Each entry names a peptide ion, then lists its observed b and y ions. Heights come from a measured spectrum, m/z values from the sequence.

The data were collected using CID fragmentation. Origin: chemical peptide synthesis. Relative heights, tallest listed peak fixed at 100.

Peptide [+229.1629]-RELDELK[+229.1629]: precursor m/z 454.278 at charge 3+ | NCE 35
193.639	1	b1^2
245.184	1	y2^2
258.161	5	b2^2
314.703	3	b3^2
372.216	100	b4^2
376.276	26	y1
386.271	2	b1
423.760	3	y5^2
436.737	23	b5^2
488.282	2	y6^2
489.360	16	y2
493.279	4	b6^2
618.402	35	y3
628.398	1	b3
733.429	2	y4
743.425	2	b4
846.513	1	y5

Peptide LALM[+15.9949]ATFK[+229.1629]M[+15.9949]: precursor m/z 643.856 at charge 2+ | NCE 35
298.213	7	b3
386.217	4	y4^2
421.736	2	y5^2
445.248	18	b4
495.254	30	y6^2
516.285	23	b5
523.311	74	y2
551.796	77	y7^2
561.333	100	b8^2
587.314	30	y8^2
617.333	20	b6
670.380	60	y3
764.401	22	b7
771.427	62	y4
842.464	56	y5
989.500	13	y6
1102.584	2	y7
1121.659	9	b8

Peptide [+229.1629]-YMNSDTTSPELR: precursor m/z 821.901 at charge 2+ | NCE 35
288.203	31	y2
393.234	21	b1
514.298	12	y4
524.274	13	b2
601.330	8	y5
638.317	13	b3
702.378	7	y6
803.426	100	y7
840.376	100	b5
918.453	6	y8
941.424	8	b6
1005.485	10	y9
1042.471	13	b7
1119.528	16	y10
1129.503	25	b8
1250.568	22	y11
1355.599	39	b10
1468.683	12	b11

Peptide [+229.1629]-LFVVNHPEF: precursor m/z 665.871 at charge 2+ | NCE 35
295.129	2	y2
343.254	5	b1
392.182	53	y3
470.284	20	b6^2
490.323	5	b2
518.811	5	b7^2
529.241	3	y4
583.332	64	b8^2
589.391	12	b3
643.283	12	y5
688.460	13	b4
742.352	2	y6
802.502	46	b5
841.420	1	y7
939.561	100	b6
988.489	4	y8

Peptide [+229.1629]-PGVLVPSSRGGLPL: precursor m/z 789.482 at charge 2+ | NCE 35
229.155	3	y2
327.223	1	b1
342.239	2	y3
384.244	17	b2
393.727	1	y8^2
442.253	2	y9^2
456.282	7	y5
483.313	40	b3
491.788	3	y10^2
548.330	6	y11^2
561.845	13	b9^2
590.356	3	b10^2
596.397	69	b4
597.864	4	y12^2
612.383	4	y6
618.867	12	b11^2
626.375	3	y13^2
675.409	56	b12^2
695.465	93	b5
699.415	7	y7
723.935	100	b13^2
879.550	4	b7
883.500	96	y9
966.582	4	b8
982.568	39	y10
1095.652	48	y11
1122.683	3	b9
1179.705	1	b10
1194.720	7	y12
1236.726	5	b11
1251.742	9	y13
1349.810	22	b12

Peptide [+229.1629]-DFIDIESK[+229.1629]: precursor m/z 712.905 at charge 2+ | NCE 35
345.197	32	b1
376.276	12	y1
463.308	55	y2
492.266	33	b2
592.350	26	y3
605.350	35	b3
705.434	84	y4
720.377	100	b4
820.461	41	y5
833.461	21	b5
933.545	22	y6
962.503	39	b6
1049.535	7	b7
1080.614	25	y7

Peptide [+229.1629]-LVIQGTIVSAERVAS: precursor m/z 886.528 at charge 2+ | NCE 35
343.254	50	b1
432.257	14	y4
442.323	69	b2
555.407	47	b3
561.299	4	y5
609.328	2	y12^2
632.336	9	y6
665.870	2	y13^2
683.465	46	b4
715.404	2	y14^2
719.368	35	y7
740.487	19	b5
748.954	73	b12^2
798.488	44	b13^2
818.437	30	y8
834.006	100	b14^2
841.534	29	b6
931.521	16	y9
954.619	29	b7
1032.568	17	y10
1053.687	45	b8
1089.590	80	y11
1140.719	11	b9
1211.756	3	b10
1217.648	54	y12
1330.733	74	y13
1340.799	16	b11
1429.801	51	y14